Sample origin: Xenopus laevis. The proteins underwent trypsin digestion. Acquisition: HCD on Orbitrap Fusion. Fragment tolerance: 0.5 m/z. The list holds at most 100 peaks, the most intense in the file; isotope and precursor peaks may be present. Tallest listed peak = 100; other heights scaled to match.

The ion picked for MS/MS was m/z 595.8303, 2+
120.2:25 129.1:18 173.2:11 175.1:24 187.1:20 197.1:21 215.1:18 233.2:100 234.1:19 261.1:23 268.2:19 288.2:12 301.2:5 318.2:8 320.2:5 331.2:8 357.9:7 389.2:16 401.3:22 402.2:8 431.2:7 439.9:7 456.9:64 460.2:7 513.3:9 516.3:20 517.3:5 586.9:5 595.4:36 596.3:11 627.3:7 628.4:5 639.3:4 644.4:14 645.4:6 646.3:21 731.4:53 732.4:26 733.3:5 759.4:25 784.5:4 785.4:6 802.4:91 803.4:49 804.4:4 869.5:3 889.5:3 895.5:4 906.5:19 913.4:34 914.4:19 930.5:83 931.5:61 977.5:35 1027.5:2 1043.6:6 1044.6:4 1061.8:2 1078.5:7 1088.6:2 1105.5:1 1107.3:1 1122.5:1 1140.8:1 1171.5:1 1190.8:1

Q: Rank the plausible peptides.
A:
1. FLQASQDLLR | near certain

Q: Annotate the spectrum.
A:
  233.2 a2
  802.4 y7
  930.5 y8
  456.9 y8-H2O^2
  931.5 y8 13C
  731.4 y6
  803.4 y7 13C
  913.4 y8-NH3
  732.4 y6 13C
  175.1 y1
  261.1 b2
  401.3 y3
  516.3 y4
  914.4 y8-NH3 13C
  389.2 b3
  644.4 y5
  288.2 y2
  513.3 y9-H2O^2
  402.2 y3 13C
  627.3 y5-NH3
  460.2 b4
  785.4 y7-NH3
  645.4 y5 13C
  1043.6 y9
  517.3 y4 13C
  586.9 precursor-H2O^2
  784.5 y7-H2O
  1044.6 y9 13C

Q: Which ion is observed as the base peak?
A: The peak at m/z 233.2 comes from a2, that is, the first 2 residues (FL), charge 1+, minus CO.

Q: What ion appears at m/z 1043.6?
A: That's y9 at m/z 1043.6, in other words the last 9 residues (LQASQDLLR), charge 1+.

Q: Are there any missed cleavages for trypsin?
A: None were missed.

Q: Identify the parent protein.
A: Nucleoside diphosphate kinase A2 (P70011), residues 41 to 50.